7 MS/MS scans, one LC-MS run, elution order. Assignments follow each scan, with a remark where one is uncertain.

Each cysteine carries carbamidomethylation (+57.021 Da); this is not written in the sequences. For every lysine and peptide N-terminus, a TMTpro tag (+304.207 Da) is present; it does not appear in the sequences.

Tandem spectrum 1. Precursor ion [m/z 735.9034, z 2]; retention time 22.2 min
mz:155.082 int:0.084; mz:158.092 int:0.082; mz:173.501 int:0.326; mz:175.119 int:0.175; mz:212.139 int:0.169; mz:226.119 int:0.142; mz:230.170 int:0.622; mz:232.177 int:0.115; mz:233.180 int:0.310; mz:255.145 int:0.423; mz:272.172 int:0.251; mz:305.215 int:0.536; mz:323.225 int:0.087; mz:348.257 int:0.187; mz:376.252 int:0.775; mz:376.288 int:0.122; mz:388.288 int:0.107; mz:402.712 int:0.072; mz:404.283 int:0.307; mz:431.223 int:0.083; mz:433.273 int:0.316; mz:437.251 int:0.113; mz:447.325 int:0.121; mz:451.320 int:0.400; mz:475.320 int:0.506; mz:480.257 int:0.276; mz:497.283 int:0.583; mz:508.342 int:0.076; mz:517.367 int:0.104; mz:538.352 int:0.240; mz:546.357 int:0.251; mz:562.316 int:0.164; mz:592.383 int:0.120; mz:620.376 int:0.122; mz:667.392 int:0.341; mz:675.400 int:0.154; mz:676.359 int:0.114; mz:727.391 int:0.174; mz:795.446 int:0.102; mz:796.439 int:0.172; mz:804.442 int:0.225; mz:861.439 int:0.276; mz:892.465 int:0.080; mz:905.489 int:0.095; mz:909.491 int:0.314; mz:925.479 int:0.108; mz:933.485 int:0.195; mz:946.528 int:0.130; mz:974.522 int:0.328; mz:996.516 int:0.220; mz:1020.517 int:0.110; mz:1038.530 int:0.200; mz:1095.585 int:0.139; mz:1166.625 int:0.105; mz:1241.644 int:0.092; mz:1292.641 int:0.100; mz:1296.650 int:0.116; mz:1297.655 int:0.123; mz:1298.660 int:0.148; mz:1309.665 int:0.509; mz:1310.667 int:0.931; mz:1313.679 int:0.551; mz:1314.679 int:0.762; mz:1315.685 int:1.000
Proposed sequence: QENQGLPGAPR
Estimated confidence: 99%
Also possible: none
Calculated monoisotopic mass: 1469.7911 Da
Order not fixed by the main ion series: P7-A9
Annotated peaks:
y1-NH3 158.092
y1 175.119
internal PGA 226.119
y2-NH3 255.145
y2 272.172
tag ion 305.215
b1 433.273
y5-NH3 480.257
y5 497.283
b2 562.316
y7 667.392
b3 676.359
p-NH3 2+ 727.391
y8 795.446
b5 861.439
y9-NH3 892.465
y9 909.491
a6 946.528
b6 974.522
y10-H2O 1020.517
y10 1038.530

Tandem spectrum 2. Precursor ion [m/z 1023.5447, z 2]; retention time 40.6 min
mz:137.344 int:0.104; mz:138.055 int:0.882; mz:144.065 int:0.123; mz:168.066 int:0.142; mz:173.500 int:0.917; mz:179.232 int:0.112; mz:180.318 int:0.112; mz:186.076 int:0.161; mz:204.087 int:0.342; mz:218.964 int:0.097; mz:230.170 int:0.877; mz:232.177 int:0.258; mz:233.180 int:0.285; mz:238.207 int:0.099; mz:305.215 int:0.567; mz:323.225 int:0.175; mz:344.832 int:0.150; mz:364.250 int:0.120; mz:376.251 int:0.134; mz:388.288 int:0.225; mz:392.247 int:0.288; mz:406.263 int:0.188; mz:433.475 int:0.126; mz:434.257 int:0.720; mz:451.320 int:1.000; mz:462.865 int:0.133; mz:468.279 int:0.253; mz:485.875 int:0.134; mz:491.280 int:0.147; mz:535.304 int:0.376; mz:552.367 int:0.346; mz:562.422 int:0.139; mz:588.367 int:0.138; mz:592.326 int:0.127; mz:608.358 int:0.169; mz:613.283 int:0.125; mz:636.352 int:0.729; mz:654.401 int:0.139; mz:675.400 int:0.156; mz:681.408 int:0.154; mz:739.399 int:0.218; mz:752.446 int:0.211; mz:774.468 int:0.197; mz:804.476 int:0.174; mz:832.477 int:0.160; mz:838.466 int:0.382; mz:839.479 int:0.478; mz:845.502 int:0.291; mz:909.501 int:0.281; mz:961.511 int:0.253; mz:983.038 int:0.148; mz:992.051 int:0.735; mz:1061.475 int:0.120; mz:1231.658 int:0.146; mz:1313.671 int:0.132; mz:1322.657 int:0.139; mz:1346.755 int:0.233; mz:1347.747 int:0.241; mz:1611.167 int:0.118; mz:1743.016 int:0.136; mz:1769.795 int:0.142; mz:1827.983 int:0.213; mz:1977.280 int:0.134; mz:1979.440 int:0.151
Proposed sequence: ETTPVEM(ox)VSAETK
Estimated confidence: 99%
Also possible: none
Calculated monoisotopic mass: 2045.0848 Da
Order not fixed by the main ion series: P4-V5, M7-V8
Annotated peaks:
tag ion 305.215
a1 406.263
b1 434.257
y1 451.320
b2 535.304
y2 552.367
a3 608.358
b3 636.352
y3 681.408
y4 752.446
a5 804.476
b5 832.477
y5 839.479
b6 961.511
y10-CH4SO 1346.755
y10-CH4SO 13C 1347.747

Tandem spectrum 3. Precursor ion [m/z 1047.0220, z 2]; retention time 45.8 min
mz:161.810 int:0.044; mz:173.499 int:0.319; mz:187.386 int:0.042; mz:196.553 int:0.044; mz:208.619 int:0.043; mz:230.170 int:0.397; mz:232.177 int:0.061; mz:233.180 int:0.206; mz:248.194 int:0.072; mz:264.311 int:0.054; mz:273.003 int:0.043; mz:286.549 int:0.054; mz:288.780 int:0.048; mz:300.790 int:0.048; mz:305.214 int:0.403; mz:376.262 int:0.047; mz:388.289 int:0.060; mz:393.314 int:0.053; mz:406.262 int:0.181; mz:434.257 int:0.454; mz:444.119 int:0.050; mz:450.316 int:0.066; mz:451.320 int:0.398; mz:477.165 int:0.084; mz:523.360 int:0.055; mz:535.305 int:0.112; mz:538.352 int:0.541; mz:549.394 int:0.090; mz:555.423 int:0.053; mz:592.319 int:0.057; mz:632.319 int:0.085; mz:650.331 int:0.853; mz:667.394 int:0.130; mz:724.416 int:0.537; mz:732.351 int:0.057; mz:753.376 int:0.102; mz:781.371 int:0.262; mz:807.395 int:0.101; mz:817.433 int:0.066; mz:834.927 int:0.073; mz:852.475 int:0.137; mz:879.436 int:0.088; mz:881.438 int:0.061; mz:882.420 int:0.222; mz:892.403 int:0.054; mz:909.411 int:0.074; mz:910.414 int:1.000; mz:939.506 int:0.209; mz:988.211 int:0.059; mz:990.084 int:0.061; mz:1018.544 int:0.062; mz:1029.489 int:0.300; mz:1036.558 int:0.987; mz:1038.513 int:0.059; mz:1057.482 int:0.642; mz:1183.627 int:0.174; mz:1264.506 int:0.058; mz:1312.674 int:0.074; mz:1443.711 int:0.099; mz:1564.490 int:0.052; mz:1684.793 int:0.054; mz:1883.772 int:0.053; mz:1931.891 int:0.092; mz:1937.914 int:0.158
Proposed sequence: ETDMEFPSQGESK
Estimated confidence: 99%
Also possible: none
Calculated monoisotopic mass: 2092.0280 Da
Order not fixed by the main ion series: none
Annotated peaks:
tag ion 305.214
a1 406.262
b1 434.257
y1 451.320
internal TDME 477.165
b2 535.305
y2 538.352
y8 2+ 592.319
b3-H2O 632.319
b3 650.331
y3 667.394
y4 724.416
a4 753.376
b4 781.371
y5 852.475
a5 882.420
b5-H2O 892.403
b5 910.414
y6 939.506
y7-H2O 1018.544
a6 1029.489
y7 1036.558
p-NH3 2+ 1038.513
b6 1057.482
y8 1183.627
y9 1312.674
y10 1443.711

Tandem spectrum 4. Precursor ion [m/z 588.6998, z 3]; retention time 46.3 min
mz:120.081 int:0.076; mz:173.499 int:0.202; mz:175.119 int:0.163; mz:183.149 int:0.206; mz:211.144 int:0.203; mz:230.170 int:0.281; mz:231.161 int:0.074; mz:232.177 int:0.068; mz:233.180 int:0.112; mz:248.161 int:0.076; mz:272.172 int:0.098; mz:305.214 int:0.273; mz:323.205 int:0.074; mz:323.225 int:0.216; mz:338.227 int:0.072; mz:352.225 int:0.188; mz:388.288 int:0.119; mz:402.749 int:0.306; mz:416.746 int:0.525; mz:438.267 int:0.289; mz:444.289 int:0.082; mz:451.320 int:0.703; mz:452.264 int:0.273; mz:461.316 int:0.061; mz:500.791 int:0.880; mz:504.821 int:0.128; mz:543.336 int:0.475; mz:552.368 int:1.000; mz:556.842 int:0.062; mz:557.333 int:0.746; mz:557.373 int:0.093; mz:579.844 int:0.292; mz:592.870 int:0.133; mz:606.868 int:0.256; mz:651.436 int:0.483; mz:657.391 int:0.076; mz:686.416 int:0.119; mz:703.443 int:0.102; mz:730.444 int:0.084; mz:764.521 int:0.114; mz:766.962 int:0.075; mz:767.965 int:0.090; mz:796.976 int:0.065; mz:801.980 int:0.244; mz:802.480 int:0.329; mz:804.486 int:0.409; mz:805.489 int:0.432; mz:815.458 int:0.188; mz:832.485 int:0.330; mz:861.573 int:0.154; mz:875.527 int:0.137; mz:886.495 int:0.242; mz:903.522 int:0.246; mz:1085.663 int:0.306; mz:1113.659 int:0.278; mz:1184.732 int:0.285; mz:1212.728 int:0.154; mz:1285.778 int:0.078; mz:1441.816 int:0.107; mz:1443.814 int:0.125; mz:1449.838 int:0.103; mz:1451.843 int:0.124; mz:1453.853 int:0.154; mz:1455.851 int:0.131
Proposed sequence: RLEEAPLVTK
Estimated confidence: 99%
Also possible: none
Calculated monoisotopic mass: 1763.0802 Da
Order not fixed by the main ion series: L2-E3
Annotated peaks:
internal PL-CO 183.149
internal PL 211.144
b1 2+ 231.161
tag ion 305.214
b3 2+ 352.225
b4 2+ 416.746
y1 451.320
b5 2+ 452.264
b1 461.316
b6 2+ 500.791
y2 552.368
b7 2+ 557.333
b2-NH3 557.373
b8 2+ 606.868
y3 651.436
b9 2+ 657.391
b3-NH3 686.416
b3 703.443
y4 764.521
a4 804.486
b4-NH3 815.458
b4 832.485
y5 861.573
a5 875.527
b5-NH3 886.495
b5 903.522
a7 1085.663
b7 1113.659
a8 1184.732
b8 1212.728
y9-H2O 1285.778

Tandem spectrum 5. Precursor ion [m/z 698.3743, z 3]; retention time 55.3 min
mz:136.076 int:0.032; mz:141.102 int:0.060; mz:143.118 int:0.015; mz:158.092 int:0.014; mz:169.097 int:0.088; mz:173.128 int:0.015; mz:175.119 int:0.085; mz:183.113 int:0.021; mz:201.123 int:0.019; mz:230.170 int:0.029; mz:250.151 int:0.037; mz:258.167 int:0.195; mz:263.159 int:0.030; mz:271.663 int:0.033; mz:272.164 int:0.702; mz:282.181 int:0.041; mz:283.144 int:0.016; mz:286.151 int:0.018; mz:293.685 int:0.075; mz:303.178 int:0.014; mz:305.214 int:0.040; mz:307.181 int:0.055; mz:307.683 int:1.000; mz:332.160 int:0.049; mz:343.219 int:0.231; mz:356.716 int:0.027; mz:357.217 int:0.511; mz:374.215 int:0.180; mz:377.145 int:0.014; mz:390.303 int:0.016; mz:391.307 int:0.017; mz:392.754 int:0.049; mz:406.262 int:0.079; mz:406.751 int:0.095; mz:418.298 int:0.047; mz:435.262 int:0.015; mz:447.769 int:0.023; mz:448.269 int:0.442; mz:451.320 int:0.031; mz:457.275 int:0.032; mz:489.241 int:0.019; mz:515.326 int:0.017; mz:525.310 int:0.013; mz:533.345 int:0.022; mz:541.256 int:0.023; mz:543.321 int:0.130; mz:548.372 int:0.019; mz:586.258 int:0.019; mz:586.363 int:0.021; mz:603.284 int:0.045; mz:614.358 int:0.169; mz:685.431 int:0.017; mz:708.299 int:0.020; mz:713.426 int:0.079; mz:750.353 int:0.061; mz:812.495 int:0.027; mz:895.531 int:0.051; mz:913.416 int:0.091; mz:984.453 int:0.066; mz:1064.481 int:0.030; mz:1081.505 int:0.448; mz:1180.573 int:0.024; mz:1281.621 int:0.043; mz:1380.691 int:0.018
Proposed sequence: IYEENDRGVFDK
Estimated confidence: 80%
Also possible: none
Annotated peaks:
Imm-Y 136.076
y3 2+ 357.217
a1 390.303
y4 2+ 406.751
b1 418.298
y5 2+ 435.262
y1 451.320
y3 713.426
y4 812.495

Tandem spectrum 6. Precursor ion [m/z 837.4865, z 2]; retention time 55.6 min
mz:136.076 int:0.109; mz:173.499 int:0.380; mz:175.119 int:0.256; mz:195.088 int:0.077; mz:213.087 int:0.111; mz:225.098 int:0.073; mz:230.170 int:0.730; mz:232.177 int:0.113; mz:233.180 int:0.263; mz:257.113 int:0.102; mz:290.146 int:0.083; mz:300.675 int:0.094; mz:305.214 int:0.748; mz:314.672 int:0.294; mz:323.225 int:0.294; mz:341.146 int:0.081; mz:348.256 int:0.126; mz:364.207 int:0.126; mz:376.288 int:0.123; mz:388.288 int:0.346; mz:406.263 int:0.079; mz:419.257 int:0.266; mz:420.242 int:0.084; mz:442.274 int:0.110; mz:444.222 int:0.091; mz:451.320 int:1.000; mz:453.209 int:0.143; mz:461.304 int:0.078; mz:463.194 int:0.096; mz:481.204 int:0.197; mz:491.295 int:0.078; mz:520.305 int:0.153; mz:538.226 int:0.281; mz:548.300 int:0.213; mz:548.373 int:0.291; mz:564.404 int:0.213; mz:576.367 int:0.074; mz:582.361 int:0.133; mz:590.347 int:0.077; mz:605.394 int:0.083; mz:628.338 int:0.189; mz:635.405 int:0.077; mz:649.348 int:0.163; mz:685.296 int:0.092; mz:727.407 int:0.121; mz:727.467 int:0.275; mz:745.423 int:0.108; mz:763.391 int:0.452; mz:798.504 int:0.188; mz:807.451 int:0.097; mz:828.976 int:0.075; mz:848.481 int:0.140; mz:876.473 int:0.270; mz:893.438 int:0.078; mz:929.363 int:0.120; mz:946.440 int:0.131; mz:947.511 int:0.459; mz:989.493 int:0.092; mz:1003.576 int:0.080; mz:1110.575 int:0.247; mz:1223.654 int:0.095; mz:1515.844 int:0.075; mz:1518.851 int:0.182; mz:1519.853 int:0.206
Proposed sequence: NETNLAYLK
Estimated confidence: 99%
Also possible: none
Calculated monoisotopic mass: 1672.9645 Da
Order not fixed by the main ion series: none
Annotated peaks:
Imm-Y 136.076
tag ion 305.214
b1 419.257
y1 451.320
a2 520.305
b2 548.300
y2 564.404
b3 649.348
y3 727.467
b4 763.391
y4 798.504
p-NH3 2+ 828.976
a5 848.481
b5 876.473
b6 947.511
b7 1110.575
b8 1223.654

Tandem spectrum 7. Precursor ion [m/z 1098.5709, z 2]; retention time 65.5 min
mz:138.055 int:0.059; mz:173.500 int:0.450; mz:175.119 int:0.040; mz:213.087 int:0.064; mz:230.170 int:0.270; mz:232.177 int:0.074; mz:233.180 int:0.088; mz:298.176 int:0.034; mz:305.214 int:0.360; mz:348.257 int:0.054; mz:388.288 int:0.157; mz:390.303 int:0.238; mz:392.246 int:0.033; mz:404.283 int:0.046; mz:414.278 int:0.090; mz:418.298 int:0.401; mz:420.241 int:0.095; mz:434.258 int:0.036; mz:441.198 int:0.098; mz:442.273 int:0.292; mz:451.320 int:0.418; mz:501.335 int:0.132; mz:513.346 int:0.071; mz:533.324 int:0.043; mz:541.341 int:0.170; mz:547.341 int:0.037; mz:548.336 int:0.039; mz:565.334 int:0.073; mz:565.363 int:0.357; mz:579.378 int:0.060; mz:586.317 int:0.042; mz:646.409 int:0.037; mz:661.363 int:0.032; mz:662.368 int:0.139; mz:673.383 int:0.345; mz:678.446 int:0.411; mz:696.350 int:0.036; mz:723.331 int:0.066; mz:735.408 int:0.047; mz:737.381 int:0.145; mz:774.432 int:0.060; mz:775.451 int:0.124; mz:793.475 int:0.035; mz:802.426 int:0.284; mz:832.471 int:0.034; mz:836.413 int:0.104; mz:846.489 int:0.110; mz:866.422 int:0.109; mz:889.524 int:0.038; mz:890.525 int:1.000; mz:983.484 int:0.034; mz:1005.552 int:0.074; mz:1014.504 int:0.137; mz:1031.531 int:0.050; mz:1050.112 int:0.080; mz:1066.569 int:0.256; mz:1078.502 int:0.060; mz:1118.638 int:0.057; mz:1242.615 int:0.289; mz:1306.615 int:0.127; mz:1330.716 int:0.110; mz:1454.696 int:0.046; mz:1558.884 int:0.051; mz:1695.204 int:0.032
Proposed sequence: LM(ox)GDEPDLDPDINK
Estimated confidence: 99%
Also possible: none
Calculated monoisotopic mass: 2195.1277 Da
Order not fixed by the main ion series: G3-D4, P6-D7
Annotated peaks:
internal PD 213.087
tag ion 305.214
a1 390.303
b1 418.298
internal PDLD 441.198
y1 451.320
b2-CH4SO 501.335
y2-NH3 548.336
b2 565.334
y2 565.363
b4-CH4SO 673.383
y3 678.446
b4 737.381
y4 793.475
b5-CH4SO 802.426
b5 866.422
y5 890.525
y6 1005.552
b7-CH4SO 1014.504
p-CH4SO 2+ 1066.569
b7 1078.502
y7 1118.638
b9-CH4SO 1242.615
b9 1306.615
y9 1330.716
b11-CH4SO 1454.696

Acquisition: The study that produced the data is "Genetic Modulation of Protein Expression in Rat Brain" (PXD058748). This sample is of Rattus norvegicus origin. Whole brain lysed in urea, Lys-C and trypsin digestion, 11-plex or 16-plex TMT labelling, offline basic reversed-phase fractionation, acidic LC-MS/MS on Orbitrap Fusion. Conditions of this sample: material: whole brain. Protein cleavage by trypsin. Fragmentation was carried out by HCD, with Orbitrap Fusion as the instrument.